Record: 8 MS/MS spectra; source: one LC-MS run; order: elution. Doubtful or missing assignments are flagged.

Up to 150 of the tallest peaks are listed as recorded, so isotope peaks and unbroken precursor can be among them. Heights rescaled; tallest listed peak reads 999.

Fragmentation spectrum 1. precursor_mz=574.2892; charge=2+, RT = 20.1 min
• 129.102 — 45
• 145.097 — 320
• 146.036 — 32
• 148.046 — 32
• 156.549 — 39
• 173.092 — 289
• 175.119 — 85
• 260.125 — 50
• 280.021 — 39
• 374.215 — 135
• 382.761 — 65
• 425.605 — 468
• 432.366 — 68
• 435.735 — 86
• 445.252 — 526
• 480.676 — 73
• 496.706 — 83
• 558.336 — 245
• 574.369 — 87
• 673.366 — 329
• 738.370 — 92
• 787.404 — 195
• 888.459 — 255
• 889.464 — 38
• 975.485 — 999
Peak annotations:
175.119  y(1) +R
374.215  y(3) +QA
445.252  y(4) +A
558.336  y(5) +I
673.366  y(6) +N(deam)
787.404  y(7) +N
888.459  y(8) +T
975.485  y(9) +S
173.092  b(2) +TA
260.125  b(3) +S
145.097  a(2)
889.464  y(8) iso1
Sequence: TASTNN(deam)IAQAR
P(correct): 0.95
Also possible: -
Calculated mass: 1146.5629 Da
Share of listed intensity explained: 74%
From protein: Guanine nucleotide-binding protein G(I)/G(S)/G(O) subunit gamma-12 (GNG12, Q9UBI6)
Species: Homo sapiens

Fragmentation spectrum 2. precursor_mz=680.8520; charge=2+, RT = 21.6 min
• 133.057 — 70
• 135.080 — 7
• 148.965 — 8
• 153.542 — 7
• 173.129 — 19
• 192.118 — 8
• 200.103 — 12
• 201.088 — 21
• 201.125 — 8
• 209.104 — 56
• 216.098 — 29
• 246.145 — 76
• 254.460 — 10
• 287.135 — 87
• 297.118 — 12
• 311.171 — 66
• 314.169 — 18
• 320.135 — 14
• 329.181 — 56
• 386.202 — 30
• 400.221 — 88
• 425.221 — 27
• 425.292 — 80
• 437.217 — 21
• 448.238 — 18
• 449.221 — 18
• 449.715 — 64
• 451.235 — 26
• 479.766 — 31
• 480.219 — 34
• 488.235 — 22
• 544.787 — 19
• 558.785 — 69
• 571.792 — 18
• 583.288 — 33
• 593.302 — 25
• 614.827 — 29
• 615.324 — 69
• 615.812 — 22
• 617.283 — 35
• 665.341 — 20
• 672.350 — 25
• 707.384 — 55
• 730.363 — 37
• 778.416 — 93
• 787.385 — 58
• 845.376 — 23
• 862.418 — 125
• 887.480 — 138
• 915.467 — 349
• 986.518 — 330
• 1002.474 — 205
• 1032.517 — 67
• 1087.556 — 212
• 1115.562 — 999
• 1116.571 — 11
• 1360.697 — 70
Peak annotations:
246.145  y(2) +IN
583.288  y(5) +HAE
862.418  y(8) +HAA
1032.517  y(10) +AV
201.125  b(2) +IS
329.181  b(3) +Q
400.221  b(4) +A
707.384  b(7) +VHA
778.416  b(8) +A
915.467  b(9) +H
986.518  b(10) +A
1115.562  b(11) +E
614.827  b(12)^2 +I
845.376  y(8)-17
571.792  y(11)-18^2
311.171  b(3)-18
173.129  a(2)
887.480  a(9)
672.350  parent-17^2
1360.697  parent
200.103  int QA
201.088  int AE
209.104  int HA
216.098  int SQ
287.135  int SQA
314.169  int AEI
386.202  int SQAV
1116.571  b(11) iso1
Sequence: ISQAVHAAHAEIN
P(correct): 0.99
Also possible: -
Calculated mass: 1359.6895 Da
Share of listed intensity explained: 70%
From protein: Ovalbumin (SERPINB14, P01012)
Species: Gallus gallus
Cleavage: one end was not made by the enzyme

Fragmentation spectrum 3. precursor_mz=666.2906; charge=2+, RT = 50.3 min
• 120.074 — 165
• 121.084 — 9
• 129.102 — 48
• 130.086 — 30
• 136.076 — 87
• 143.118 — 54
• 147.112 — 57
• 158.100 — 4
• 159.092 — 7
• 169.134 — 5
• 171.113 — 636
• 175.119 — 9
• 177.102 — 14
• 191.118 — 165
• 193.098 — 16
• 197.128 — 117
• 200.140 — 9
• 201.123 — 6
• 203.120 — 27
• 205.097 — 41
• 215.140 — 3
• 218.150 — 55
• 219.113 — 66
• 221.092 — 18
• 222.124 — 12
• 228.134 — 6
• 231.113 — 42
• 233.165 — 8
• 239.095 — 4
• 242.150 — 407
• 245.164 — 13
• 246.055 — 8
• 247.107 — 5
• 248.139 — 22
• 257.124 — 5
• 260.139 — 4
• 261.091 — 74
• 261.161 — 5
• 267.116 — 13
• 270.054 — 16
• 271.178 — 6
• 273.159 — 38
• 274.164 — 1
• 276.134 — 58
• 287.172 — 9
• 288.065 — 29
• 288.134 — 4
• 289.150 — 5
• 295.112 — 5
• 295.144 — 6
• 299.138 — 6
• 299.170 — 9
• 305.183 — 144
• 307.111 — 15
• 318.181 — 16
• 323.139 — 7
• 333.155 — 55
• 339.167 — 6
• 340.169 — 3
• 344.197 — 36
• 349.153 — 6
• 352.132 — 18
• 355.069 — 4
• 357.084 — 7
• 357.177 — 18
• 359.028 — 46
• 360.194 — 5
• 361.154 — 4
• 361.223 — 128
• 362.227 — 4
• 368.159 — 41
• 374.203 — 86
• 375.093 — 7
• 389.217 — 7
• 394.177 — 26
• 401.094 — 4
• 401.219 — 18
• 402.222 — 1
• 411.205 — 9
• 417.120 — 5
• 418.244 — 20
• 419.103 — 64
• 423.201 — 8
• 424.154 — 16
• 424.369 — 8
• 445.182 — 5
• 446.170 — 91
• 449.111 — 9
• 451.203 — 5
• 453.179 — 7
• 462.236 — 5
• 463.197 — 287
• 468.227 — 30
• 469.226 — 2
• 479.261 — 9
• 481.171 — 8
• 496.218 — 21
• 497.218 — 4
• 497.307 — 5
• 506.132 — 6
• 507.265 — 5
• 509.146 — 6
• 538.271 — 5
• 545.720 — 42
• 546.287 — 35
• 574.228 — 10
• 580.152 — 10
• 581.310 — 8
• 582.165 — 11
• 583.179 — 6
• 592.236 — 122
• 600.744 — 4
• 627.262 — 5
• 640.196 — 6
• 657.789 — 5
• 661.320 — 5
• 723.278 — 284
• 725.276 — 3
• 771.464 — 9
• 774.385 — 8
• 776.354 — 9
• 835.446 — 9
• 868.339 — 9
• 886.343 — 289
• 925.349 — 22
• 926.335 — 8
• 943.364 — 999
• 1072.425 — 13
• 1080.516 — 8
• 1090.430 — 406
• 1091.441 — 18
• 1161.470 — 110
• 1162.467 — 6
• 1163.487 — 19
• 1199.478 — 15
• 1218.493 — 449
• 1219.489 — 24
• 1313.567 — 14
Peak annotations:
147.112  y(1) +K
218.150  y(2) +A
305.183  y(3) +S
723.278  y(6) +M(ox)E(-h2o)C(cam)
886.343  y(7) +Y
943.364  y(8) +G
1090.430  y(9) +F
545.720  y(9)^2
1161.470  y(10) +A
1218.493  y(11) +G
171.113  b(2) +IG
242.150  b(3) +A
389.217  b(4) +F
129.102  y(1)-18
130.086  y(1)-17
200.140  y(2)-18
201.123  y(2)-17
287.172  y(3)-18
868.339  y(7)-18
925.349  y(8)-18
926.335  y(8)-17
1072.425  y(9)-18
600.744  y(11)-18^2
143.118  a(2)
361.223  a(4)
177.102  int FG-28
191.118  int AF-28
193.098  int GY-28
205.097  int FG
219.113  int AF
221.092  int GY
276.134  int GAF
333.155  int GAFG
368.159  int FGY
401.094  int M(ox)E(-h2o)C(cam)-18
419.103  int M(ox)E(-h2o)C(cam)
582.165  int YM(ox)E(-h2o)C(cam)
136.076  Y immonium
362.227  a(4) iso1
1091.441  y(9) iso1
1162.467  y(10) iso1
1219.489  y(11) iso1
Sequence: IGAFGYM(ox)E(-h2o)C(cam)SAK
P(correct): 0.85
Also possible: another sequence or form (prob. 0.15)
Calculated mass: 1330.5686 Da
Share of listed intensity explained: 72%

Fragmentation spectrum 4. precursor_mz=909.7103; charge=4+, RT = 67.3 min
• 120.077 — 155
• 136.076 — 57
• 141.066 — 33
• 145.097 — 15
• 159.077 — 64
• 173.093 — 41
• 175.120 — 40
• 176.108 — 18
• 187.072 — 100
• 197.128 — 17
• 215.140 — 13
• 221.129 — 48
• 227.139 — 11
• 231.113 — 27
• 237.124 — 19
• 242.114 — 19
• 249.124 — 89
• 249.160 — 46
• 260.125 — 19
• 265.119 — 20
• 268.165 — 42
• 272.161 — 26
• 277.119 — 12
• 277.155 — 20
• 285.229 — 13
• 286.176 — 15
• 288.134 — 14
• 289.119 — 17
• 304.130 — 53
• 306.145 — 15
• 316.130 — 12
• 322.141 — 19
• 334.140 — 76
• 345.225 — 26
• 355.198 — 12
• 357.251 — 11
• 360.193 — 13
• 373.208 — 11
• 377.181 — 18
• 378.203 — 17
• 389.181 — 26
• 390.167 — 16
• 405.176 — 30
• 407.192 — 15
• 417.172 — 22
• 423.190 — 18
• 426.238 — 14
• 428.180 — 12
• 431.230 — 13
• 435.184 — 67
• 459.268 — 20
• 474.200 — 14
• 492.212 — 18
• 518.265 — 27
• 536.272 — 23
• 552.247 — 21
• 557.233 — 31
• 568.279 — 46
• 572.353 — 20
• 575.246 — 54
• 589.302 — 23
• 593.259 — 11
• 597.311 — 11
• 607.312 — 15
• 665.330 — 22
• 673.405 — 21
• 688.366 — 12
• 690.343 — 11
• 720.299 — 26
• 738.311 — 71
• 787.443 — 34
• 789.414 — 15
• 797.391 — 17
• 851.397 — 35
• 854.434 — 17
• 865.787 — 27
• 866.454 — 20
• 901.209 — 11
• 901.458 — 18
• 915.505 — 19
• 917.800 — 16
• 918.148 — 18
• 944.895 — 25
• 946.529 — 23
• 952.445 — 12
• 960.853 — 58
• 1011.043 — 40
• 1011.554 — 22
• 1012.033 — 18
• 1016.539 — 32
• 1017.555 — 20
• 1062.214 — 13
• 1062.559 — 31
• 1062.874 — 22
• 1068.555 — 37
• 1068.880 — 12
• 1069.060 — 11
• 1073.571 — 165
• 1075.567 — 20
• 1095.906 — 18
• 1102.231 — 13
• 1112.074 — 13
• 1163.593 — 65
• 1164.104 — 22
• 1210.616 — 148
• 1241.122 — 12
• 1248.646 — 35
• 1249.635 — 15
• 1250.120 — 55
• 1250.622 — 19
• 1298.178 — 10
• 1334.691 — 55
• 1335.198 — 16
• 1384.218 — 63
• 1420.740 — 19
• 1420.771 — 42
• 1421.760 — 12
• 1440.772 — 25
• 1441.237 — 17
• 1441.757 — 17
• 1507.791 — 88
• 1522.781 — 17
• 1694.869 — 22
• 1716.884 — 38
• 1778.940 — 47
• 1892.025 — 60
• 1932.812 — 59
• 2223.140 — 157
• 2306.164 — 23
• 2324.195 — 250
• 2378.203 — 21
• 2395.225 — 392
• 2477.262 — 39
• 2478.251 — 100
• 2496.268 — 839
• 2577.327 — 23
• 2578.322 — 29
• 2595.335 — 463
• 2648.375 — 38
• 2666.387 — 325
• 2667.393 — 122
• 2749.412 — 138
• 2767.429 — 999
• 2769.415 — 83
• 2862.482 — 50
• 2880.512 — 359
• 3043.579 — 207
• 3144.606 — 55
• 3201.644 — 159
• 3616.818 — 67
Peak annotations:
175.120  y(1) +R
1068.555  y(18)^2
2223.140  y(19) +S
1112.074  y(19)^2
2324.195  y(20) +T
2395.225  y(21) +A
2496.268  y(22) +T
1248.646  y(22)^2
2595.335  y(23) +V
1298.178  y(23)^2
865.787  y(23)^3
2666.387  y(24) +A
2767.429  y(25) +T
1384.218  y(25)^2
2880.512  y(26) +I
1440.772  y(26)^2
960.853  y(26)^3
3043.579  y(27) +Y
3144.606  y(28) +T
3201.644  y(29) +G
187.072  b(2) +GE
334.140  b(3) +F
435.184  b(4) +T
492.212  b(5) +G
593.259  b(6) +T
2306.164  y(20)-18
2378.203  y(21)-17
2478.251  y(22)-18
2577.327  y(23)-18
2648.375  y(24)-18
2749.412  y(25)-18
2862.482  y(26)-18
1716.884  y(31)-17^2
316.130  b(3)-18
417.172  b(4)-18
474.200  b(5)-18
575.246  b(6)-18
738.311  b(7)-18
851.397  b(8)-18
952.445  b(9)-18
159.077  a(2)
306.145  a(3)
407.192  a(4)
145.097  int TA-28
173.093  int TA
197.128  int IT-18
215.140  int IT
221.129  int FT-28
231.113  int FT-18
237.124  int TY-28
242.114  int TGT-18
249.124  int FT
249.160  int YI-28
260.125  int TGT
265.119  int TY
268.165  int ITA-18
272.161  int TAV
277.119  int EF
277.155  int YI
286.176  int ITA
304.130  int GTY-18
322.141  int GTY
360.193  int TYI-18
373.208  int TAVT
378.203  int TYI
423.190  int TGTY
136.076  Y immonium
1069.060  y(18)^2 iso1
2578.322  y(23)-18 iso1
2667.393  y(24) iso1
Sequence: GEFTGTYITAVTATSNEIKESPLH(cam)GTQNTINKR
P(correct): 0.15
Also possible: GEFTGTYITAVTATSNEIKESPLHGTQNTINK(cam)R (prob. 0.10); GEFTGTYITAVTATSNEIK(cam)ESPLHGTQNTINKR (prob. 0.05); another sequence or form (prob. 0.70)

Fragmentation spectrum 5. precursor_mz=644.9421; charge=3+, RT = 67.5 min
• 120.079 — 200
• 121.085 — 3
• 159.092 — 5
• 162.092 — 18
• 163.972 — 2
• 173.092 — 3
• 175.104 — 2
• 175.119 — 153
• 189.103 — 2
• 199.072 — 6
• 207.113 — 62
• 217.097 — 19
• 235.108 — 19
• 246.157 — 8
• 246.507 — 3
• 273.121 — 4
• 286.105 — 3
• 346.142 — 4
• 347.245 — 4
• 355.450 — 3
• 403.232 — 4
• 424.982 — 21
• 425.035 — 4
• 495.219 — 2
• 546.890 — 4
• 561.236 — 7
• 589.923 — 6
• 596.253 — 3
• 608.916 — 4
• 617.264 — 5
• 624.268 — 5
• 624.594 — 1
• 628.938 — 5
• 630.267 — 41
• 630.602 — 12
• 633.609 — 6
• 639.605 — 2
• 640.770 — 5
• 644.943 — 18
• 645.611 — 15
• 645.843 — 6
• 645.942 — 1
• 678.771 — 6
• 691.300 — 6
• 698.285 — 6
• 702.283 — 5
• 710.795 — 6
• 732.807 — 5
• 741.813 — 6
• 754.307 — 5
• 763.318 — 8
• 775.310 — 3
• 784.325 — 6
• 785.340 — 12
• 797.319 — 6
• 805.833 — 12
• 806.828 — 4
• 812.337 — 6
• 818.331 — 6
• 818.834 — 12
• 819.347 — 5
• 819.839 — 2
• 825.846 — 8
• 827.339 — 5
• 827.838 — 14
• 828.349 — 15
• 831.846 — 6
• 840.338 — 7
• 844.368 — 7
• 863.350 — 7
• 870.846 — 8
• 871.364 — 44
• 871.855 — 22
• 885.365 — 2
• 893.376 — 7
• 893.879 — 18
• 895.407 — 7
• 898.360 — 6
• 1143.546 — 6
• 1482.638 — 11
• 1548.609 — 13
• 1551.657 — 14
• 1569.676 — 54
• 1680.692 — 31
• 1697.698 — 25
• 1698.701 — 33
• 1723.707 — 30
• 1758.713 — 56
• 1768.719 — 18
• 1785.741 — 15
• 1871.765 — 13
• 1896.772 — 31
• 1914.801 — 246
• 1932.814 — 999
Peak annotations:
175.119  y(1) +R
640.770  y(10)^2
691.300  y(11)^2 +T
1482.638  y(12) +T
1569.676  y(13) +S
785.340  y(13)^2
1698.701  y(14) +E
1785.741  y(15) +S
893.376  y(15)^2
235.108  b(2) +FS
1758.713  b(15)
1551.657  y(13)-18
1680.692  y(14)-18
1768.719  y(15)-17
217.097  b(2)-18
346.142  b(3)-18
207.113  a(2)
644.943  parent^3
1932.814  parent
120.079  F immonium
Sequence: FSESTTVFTGQC(cam)FIDR with a calcium ion in place of two protons (+37.947 Da) (unlocalised)
P(correct): 0.40
Also possible: another sequence or form (prob. 0.60)

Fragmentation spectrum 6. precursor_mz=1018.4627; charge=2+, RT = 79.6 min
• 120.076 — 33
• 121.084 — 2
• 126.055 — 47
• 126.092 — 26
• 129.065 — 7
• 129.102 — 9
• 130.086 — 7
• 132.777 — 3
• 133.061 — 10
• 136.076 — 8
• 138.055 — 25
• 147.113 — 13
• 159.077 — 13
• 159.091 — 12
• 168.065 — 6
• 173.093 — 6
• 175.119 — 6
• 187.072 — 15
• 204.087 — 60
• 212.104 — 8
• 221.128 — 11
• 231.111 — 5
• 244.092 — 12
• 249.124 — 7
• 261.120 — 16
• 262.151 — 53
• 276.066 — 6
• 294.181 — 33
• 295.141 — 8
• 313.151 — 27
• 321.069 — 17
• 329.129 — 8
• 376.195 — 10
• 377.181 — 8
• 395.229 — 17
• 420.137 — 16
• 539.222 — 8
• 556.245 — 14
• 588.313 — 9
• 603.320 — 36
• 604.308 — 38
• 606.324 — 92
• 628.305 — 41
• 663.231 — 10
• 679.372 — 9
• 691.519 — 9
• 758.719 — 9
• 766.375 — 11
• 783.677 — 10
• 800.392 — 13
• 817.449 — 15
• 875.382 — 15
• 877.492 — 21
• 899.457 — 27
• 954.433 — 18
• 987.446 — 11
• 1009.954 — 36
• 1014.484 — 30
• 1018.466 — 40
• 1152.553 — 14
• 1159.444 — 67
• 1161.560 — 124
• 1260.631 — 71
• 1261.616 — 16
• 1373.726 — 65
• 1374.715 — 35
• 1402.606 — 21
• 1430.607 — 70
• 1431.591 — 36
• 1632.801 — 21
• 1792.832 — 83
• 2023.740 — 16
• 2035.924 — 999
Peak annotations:
147.113  y(1) +K
294.181  y(2) +F
395.229  y(3) +T
606.324  y(5) +PN
1014.484  y(9)
1161.560  y(10) +F
1260.631  y(11) +V
1632.801  y(14) +C(cam)VL
1792.832  y(15) +C(cam)
954.433  y(16)^2 +D
129.065  b(2) +GA
244.092  b(3) +D
663.231  b(6) +C(cam)C(cam)V
875.382  b(8) +LV
1159.444  b(10) +FD(na)
1430.607  b(13) +VTA
129.102  y(1)-18
130.086  y(1)-17
588.313  y(5)-18
1402.606  a(13)
1009.954  parent-17^2
1018.466  parent^2
2035.924  parent
295.141  int PNT-18
313.151  int PNT
420.137  int C(cam)C(cam)V
Sequence: GADC(cam)C(cam)VLVFDVTAPNTFK plus a sodium ion in place of a proton (+21.982 Da), site not determined
P(correct): 0.90
Also possible: -
From protein: Ras-related protein Rab-7a (RAB7A, P51149)
Species: Homo sapiens

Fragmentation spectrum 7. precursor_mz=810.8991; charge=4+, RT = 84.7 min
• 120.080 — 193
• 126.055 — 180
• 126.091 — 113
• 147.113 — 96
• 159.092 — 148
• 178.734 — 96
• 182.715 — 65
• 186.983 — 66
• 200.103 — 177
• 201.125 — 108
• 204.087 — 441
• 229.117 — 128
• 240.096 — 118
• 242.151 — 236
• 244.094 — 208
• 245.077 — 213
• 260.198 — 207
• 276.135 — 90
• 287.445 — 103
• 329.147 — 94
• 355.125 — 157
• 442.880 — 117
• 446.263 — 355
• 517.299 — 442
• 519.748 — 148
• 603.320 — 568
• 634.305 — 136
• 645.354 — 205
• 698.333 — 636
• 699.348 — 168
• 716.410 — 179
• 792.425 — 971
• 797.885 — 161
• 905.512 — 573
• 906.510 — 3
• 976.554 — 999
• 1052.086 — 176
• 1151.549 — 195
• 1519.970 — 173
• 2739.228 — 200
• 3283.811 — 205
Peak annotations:
147.113  y(1) +K
260.198  y(2) +L
446.263  y(4) +GE
517.299  y(5) +A
645.354  y(6) +Q
792.425  y(7) +F
905.512  y(8) +L
976.554  y(9) +A
242.151  b(2) +LQ
519.748  b(10)^2
698.333  b(13)^2 +IDE
797.885  b(15)^2 +AQ
200.103  int QA
201.125  int ID-28
229.117  int ID
244.094  int QD
245.077  int DE
276.135  int FQ
329.147  int EAQ
120.080  F immonium
906.510  y(8) iso1
Sequence: LQANRDPDAGIDEAQVEQDAQALFQAGELK
P(correct): 0.90
Also possible: -
Calculated mass: 3239.5695 Da
Share of listed intensity explained: 63%
From protein: Annexin A5 (ANXA5, P08758)
Species: Homo sapiens
Cleavage: one end was not made by the enzyme

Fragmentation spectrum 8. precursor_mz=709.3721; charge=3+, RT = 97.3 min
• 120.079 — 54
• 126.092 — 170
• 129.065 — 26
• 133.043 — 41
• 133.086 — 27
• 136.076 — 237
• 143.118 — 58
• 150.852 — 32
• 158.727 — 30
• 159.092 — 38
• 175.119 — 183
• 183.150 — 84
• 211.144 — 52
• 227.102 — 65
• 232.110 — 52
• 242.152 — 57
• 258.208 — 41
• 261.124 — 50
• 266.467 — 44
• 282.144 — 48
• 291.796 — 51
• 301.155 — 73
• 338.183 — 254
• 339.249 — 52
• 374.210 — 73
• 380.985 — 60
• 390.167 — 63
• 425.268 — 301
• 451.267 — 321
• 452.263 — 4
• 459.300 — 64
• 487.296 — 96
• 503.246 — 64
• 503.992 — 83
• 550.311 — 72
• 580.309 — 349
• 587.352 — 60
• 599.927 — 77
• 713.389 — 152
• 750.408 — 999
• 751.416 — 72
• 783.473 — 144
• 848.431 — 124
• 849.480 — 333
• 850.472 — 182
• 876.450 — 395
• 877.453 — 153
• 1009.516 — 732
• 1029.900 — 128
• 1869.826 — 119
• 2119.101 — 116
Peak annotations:
175.119  y(1) +R
338.183  y(2) +Y
451.267  y(3) +L
580.309  y(4) +E
750.408  y(5) +K(ac)
849.480  y(6) +V
1009.516  y(7) +C(cam)
261.124  b(2) +YP
374.210  b(3) +I
487.296  b(4) +L
713.389  b(6) +PE
876.450  b(7) +Y
282.144  y(4)-17^2
459.300  a(4)
183.150  int PI-28
211.144  int PI
227.102  int PE
242.152  int LQ
390.167  int PEY
126.092  K(ac)-17 immonium
133.043  C(cam) immonium
136.076  Y immonium
143.118  K(ac) immonium
751.416  y(5) iso1
877.453  b(7) iso1
Sequence: YPILPEYLQC(cam)VK(ac)ELYR
P(correct): 0.90
Also possible: -
Calculated mass: 2125.0918 Da
Share of listed intensity explained: 71%
From protein: Ovalbumin (SERPINB14, P01012)
Species: Gallus gallus

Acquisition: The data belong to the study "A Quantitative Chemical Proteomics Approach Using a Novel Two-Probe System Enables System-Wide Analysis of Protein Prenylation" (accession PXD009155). Organisms in this study: Homo sapiens and Mus musculus. The peptides come from proteins digested with trypsin. The mass spectrometer was Q Exactive.